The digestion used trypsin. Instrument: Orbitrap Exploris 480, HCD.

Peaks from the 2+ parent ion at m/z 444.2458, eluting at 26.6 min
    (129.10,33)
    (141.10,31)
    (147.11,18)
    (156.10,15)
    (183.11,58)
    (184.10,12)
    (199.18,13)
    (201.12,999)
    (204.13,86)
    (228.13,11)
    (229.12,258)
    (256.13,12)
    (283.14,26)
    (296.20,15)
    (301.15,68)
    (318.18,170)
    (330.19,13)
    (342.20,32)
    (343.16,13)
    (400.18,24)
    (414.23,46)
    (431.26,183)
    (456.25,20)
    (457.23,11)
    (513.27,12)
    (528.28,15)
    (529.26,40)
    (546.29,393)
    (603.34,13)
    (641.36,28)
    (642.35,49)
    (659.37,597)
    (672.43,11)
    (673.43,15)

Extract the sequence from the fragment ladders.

The precursor appears at m/z 444.2458 with charge 2+; its neutral mass is 886.477 Da.

The y ladder begins at 19.018 (water plus a proton) and is read from the C-terminus:
y1 147.11: +128.09 = K
y2 204.13: +57.02 = G
y3 318.18: +114.05 = N
y4 431.26: +113.08 = L/I
y5 546.29: +115.03 = D
y6 659.37: +113.08 = L/I
From: last y ion; to: whole peptide (MH+); difference: 228.11 = a mass that would fit D + L/I, or E + V

b ions, from the N-terminus, starting at a proton (1.007):
b2 229.12: +228.11 = a mass that would fit D + L/I, or E + V, or M + P
b3 342.20: +113.08 = L/I
b4 457.23: +115.03 = D

That gives <gap 228.11>LDLNGK; these steps do not settle the rest. L stands for leucine or isoleucine, which have the same mass.

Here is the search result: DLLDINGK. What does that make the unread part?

The gap of 228.11 is DL, calculated 228.111.
Total: 886.476 Da calculated, 886.477 Da from the precursor.

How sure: secure
Annotation: 129.10 -> y(1)-H2O | 147.11 -> y(1) | 201.12 -> a(2) | 204.13 -> y(2) | 228.13 -> internal IN | 229.12 -> b(2) | 301.15 -> y(3)-NH3 | 318.18 -> y(3) | 330.19 -> y(6)^2 | 342.20 -> b(3) | 343.16 -> internal DIN | 400.18 -> internal DING | 414.23 -> y(4)-NH3 | 431.26 -> y(4) | 456.25 -> internal LDIN | 457.23 -> b(4) | 528.28 -> y(5)-H2O | 529.26 -> y(5)-NH3 | 546.29 -> y(5) | 641.36 -> y(6)-H2O | 642.35 -> y(6)-NH3 | 659.37 -> y(6)